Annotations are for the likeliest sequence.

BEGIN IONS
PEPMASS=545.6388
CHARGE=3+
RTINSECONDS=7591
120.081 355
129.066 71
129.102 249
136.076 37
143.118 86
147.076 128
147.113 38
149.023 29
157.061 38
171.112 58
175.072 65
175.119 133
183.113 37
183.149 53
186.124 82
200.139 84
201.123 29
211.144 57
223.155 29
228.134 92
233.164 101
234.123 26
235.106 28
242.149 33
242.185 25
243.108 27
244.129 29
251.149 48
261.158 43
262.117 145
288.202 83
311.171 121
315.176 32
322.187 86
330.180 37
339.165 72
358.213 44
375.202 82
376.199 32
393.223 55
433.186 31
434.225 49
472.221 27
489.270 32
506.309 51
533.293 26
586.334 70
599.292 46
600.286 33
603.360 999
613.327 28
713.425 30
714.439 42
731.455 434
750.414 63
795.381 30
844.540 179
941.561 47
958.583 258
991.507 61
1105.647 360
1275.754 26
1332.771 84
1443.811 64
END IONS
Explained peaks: y(1) +R at 175.12; y(3) +FA at 393.22; y(4) +L at 506.31; y(5) +P at 603.36; y(6) +K at 731.46; y(7) +I at 844.54; y(8) +N at 958.58; y(9) +F at 1105.65; y(11) +GI at 1275.75; y(12) +G at 1332.77; b(2) +SS at 175.07; y(3)-NH3 at 376.20; y(5)-NH3 at 586.33; y(8)-NH3 at 941.56; y(13)-NH3 at 1443.81; b(2)-H2O at 157.06; b(12)-NH3++ at 613.33; a(2) at 147.08; int(GI-CO) at 143.12; int(GI) at 171.11; int(PL-CO) at 183.15; int(NI-CO) at 200.14; int(PL) at 211.14; int(NI) at 228.13; int(IF-CO) at 233.16; int(FN-CO) at 234.12; int(IK) at 242.19; int(QGG) at 243.11; int(IF) at 261.16; int(FN) at 262.12; int(PLF) at 358.21; int(IFN) at 375.20; F immonium at 120.08
Best hit: SSQGGIFNIKPLFAR
Chance of being right: 98%
PTMs: none | Molecular formula: C75H119N21O20 | Precursor mass error: +0.3 ppm | Intensity explained: 73% | Bonds covered: 11 of 14 | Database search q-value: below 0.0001 | Source protein: Vesicular integral-membrane protein vip36 (Mannose-binding lectin 2)-related (G4M103) | Protein positions: 55-69 | Taxon: Schistosoma mansoni | Residues the ladder does not order: G5-I6, F13-A14

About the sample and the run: The sample was obtained from Schistosoma mansoni. Sample details: material: male posterior third (back end); time: adult, 45 days after mouse infection; sex: male. Peptides were generated by digestion with trypsin.